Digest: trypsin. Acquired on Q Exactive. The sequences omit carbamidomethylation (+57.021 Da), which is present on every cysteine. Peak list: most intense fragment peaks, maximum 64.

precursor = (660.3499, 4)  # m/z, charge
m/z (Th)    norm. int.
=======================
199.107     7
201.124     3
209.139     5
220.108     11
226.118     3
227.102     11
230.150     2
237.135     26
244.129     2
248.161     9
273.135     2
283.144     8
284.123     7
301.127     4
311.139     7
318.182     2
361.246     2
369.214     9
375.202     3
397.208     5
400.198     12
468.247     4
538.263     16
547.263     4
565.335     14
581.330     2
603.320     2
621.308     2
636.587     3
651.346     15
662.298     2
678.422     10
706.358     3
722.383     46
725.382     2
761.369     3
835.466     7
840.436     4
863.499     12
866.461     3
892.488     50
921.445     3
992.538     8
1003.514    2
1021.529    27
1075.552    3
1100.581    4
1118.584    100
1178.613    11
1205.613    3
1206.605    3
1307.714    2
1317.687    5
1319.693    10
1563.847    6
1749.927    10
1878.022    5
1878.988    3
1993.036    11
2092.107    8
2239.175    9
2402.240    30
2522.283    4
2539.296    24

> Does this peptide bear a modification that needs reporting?
No, none to report.

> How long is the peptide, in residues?
22 amino acid residues.

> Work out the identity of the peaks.
248.161 [y2 +TK], 361.246 [y3 +I], 565.335 [y5 +GF], 678.422 [y6 +I], 863.499 [y8 +GQ], 992.538 [y9 +E], 1178.613 [y10 +W], 1563.847 [y13 +EKK], 1749.927 [y15 +AD], 1878.022 [y16 +K], 1993.036 [y17 +D], 2092.107 [y18 +V], 2239.175 [y19 +F], 2402.240 [y20 +Y], 2539.296 [y21 +H], 237.135 [b2 +VH], 400.198 [b3 +Y], 547.263 [b4 +F], 761.369 [b6 +VD], 538.263 [b9(2+) +KAD], 230.150 [y2-18], 866.461 [y15-18(2+)], 2522.283 [y21-17], 209.139 [a2], 1319.693 [precursor(2+)], 318.182 [int. IGF]

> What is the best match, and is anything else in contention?
VHYFVDKADEKKWEGQIGFITK
Reliability: almost certain
Probably mixed in: LSPEGIAIYAER [z=2] - 201.124 [b2], 375.202 [y3], 651.346 [y5], 722.383 [y6], 835.466 [y7], 892.488 [y8], 1021.529 [y9], 1118.584 [y10], 1205.613 [y11]